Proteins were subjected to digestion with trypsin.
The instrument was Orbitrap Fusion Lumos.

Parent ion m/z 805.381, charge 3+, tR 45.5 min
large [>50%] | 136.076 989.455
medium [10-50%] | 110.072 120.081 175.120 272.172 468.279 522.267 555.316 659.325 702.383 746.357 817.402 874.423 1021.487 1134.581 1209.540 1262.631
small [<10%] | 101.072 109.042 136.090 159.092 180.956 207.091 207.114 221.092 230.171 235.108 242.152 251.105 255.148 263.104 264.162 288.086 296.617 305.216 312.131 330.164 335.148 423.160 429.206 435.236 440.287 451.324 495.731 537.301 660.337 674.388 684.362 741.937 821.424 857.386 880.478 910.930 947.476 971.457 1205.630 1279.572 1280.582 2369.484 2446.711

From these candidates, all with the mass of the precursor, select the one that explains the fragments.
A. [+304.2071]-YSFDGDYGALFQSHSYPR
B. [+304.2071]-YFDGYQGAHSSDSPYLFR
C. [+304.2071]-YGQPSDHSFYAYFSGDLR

A fits best.

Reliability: very likely
Peak assignments: 101.072 immonium Q, 110.072 immonium H, 120.081 immonium F, 136.076 immonium Y, 175.120 y1, 207.114 SF-CO internal, 221.092 YG internal, 235.108 SF internal, 242.152 GAL internal, 251.105 SY internal, 255.148 y2-NH3, 263.104 FD internal, 272.172 y2, 288.086 DGD internal, 305.216 intact tag, 312.131 SHS internal, 330.164 y5++, 429.206 y7-NH3++, 435.236 y3, 440.287 a1, 468.279 b1, 522.267 y4, 537.301 b2-H2O, 555.316 b2, 659.325 y5, 674.388 a3, 684.362 b3-H2O, 702.383 b3, 746.357 y6, 817.402 b4, 857.386 y7-NH3, 874.423 b5, 971.457 b6-H2O, 989.455 b6, 1021.487 y8, 1134.581 y9, 1205.630 y10, 1209.540 b8, 1262.631 y11, 1280.582 b9